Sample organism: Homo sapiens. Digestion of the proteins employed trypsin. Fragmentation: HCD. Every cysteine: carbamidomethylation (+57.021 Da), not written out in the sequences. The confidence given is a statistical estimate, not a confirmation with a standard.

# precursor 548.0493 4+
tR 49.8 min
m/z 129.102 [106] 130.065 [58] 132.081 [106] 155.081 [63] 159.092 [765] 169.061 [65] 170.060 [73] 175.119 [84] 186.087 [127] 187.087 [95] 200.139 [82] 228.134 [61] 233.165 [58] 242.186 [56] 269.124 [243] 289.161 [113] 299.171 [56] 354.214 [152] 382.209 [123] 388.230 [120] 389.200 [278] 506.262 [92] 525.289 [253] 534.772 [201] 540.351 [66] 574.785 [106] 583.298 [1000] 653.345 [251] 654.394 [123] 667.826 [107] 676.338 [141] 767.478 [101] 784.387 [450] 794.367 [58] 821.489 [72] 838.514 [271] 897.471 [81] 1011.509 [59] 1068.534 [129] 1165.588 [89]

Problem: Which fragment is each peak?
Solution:
| m/z | ion |
|---|---|
| 175.119 | y1+ |
| 289.161 | y2+ |
| 388.230 | y3+ |
| 525.289 | y4+ |
| 653.345 | y5+ |
| 784.387 | y6+ |
| 897.471 | y7+ |
| 1011.509 | y8+ |
| 506.262 | y8++ |
| 1068.534 | y9+ |
| 534.772 | y9++ |
| 1165.588 | y10+ |
| 583.298 | y10++ |
| 389.200 | y10+++ |
| 676.338 | y11++ |
| 186.087 | b2+ |
| 299.171 | b3+ |
| 654.394 | b6+ |
| 767.478 | b7+ |
| 838.514 | b8+ |
| 574.785 | y10-NH3++ |
| 667.826 | y11-NH3++ |
| 169.061 | b2-NH3+ |
| 821.489 | b8-NH3+ |
| 155.081 | int PG |
| 200.139 | int VQ-CO |
| 228.134 | int VQ |
| 242.186 | int LK |
| 269.124 | int PGN |
| 382.209 | int PGNI |
| 159.092 | imm. W |

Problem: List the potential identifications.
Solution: GQLKVQLAWPGNIMQHVNR
Estimated probability: 99%
Alternatives: -

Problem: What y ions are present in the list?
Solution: y1, y2, y3, y4, y5, y6, y7, y8, y9, y10 and y11.

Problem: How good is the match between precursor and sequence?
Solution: That is an error of -0.3 ppm, since the calculated m/z is 548.0495.

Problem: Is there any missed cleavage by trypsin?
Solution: Missed cleavage count: 1; located after K4.